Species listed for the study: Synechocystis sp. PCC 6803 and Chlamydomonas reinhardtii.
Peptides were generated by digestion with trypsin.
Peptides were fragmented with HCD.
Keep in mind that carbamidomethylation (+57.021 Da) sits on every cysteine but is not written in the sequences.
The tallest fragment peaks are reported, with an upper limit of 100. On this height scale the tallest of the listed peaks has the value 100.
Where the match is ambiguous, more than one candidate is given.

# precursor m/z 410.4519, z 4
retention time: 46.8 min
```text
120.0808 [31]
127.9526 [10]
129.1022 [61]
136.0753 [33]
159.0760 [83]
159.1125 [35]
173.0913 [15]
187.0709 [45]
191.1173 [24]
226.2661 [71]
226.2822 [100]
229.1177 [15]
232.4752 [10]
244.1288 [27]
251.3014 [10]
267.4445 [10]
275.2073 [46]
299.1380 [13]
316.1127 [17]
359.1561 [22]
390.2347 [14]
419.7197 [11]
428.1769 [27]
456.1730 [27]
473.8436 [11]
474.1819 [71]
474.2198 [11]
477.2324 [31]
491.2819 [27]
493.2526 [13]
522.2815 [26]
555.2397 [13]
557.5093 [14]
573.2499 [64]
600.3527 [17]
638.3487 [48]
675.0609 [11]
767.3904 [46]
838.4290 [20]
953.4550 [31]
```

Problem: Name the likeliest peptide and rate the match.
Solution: KDDDVIDAEFTDKK [0.99]

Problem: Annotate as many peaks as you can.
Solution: 275.2073: y2 | 390.2347: y3 | 491.2819: y4 | 638.3487: y5 | 767.3904: y6 | 838.4290: y7 | 419.7197: y7^2 | 953.4550: y8 | 477.2324: y8^2 | 244.1288: b2 | 359.1561: b3 | 474.1819: b4 | 573.2499: b5 | 129.1022: y1-H2O | 456.1730: b4-H2O | 555.2397: b5-H2O | 159.0760: internal-DA-CO | 187.0709: internal-DA | 229.1177: internal-ID | 316.1127: internal-DAE | 120.0808: immonium F

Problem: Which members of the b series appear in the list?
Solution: b2, b3, b4 and b5.

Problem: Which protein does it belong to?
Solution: Uncharacterized protein (CHLRE_06g250100v5, A8HYV3, Chlamydomonas reinhardtii), residues 666 to 679; it is shared, with other genes numbering 1.